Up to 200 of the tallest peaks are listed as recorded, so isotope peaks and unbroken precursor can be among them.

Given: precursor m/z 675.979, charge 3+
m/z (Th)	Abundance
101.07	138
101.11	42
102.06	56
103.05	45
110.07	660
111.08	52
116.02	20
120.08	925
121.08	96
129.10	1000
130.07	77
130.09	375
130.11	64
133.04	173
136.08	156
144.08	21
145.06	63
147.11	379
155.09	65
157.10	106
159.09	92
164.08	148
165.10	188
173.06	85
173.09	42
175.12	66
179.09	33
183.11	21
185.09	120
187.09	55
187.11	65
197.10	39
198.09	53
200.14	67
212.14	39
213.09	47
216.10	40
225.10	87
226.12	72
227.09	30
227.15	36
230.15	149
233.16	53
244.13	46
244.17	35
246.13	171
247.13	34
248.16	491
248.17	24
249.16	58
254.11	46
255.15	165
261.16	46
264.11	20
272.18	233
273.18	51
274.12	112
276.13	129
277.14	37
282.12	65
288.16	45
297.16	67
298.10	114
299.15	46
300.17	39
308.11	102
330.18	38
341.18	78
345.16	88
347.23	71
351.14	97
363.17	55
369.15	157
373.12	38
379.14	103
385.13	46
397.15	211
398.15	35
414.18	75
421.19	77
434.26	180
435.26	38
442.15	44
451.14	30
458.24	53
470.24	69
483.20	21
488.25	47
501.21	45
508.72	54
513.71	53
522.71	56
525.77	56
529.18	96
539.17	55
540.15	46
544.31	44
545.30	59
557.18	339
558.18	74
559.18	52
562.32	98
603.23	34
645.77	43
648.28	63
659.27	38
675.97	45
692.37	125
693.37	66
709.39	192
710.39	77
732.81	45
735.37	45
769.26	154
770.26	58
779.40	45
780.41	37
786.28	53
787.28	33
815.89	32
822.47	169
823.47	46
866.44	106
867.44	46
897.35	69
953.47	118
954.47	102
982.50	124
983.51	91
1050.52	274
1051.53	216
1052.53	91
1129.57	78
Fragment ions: 101.07 immonium Q, 101.11 immonium K, 110.07 immonium H, 111.08 immonium H iso1, 120.08 immonium F, 121.08 immonium F iso1, 129.10 y1-H2O, 130.09 y1-NH3, 130.11 y1-H2O iso1, 133.04 immonium C(cam), 145.06 a2, 147.11 y1, 173.06 b2, 185.09 internal PD-CO, 187.11 internal SV, 197.10 internal SH-CO, 198.09 internal QS-H2O, 213.09 internal PD, 216.10 internal QS, 225.10 internal SH, 230.15 y2-H2O, 233.16 internal LF-CO, 244.13 internal DK, 246.13 internal C[Carbamidomethyl]L-CO, 247.13 internal C[Carbamidomethyl]L-CO iso1, 248.16 y2, 249.16 y2 iso1, 261.16 internal LF, 264.11 internal GSH-H2O, 274.12 internal C[Carbamidomethyl]L, 276.13 internal FQ, 277.14 internal FQ iso1, 282.12 internal GSH, 288.16 internal SVT, 298.10 internal HC[Carbamidomethyl], 308.11 internal FC[Carbamidomethyl], 341.18 internal PDK, 345.16 internal FQS-H2O, 347.23 y3, 363.17 internal FQS, 369.15 a4, 373.12 internal C[Carbamidomethyl]PD, 379.14 b4-H2O, 385.13 b7++, 397.15 b4, 398.15 b4 iso1, 421.19 internal FC[Carbamidomethyl]L, 434.26 y4, 435.26 y4 iso1, 442.15 internal GSHC[Carbamidomethyl], 488.25 internal PDKF, 501.21 internal C[Carbamidomethyl]PDK, 513.71 b9-H2O++, 522.71 b9++, 529.18 a5, 539.17 b5-H2O, 540.15 b5-NH3, 544.31 y5-H2O, 545.30 y5-NH3, 557.18 b5, 558.18 b5 iso1, 559.18 b5 iso2, 562.32 y5, 648.28 internal PDKFC[Carbamidomethyl], 659.27 b11++, 675.97 prec+++, 709.39 y6, 710.39 y6 iso1, 732.81 b12++, 735.37 y12++, 769.26 b7, 770.26 b7 iso1, 822.47 y7, 823.47 y7 iso1, 897.35 b8, 982.50 y8, 983.51 y8 iso1, 1129.57 y9
Candidates, best first: {"N[Deamidated]GSHC[Carbamidomethyl]PDKFC[Carbamidomethyl]LFQSVTK": "confident"}
Mods: deamidation on N1, carbamidomethylation on C5 and carbamidomethylation on C10
Elemental formula: C87H132N24O28S2
Theoretical neutral mass: 2024.9084 Da
Intensity explained: 71%
Bonds covered: 13 of 16
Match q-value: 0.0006
Protein's organism: Equus caballus
Measured neutral mass: 2024.915 Da

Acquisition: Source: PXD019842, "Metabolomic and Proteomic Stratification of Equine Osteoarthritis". Sample organism: Equus caballus. Experimental condition: material: synovial fluid; extract: native (no depletion). The proteins had been digested by trypsin. The mass spectrometer was Q Exactive.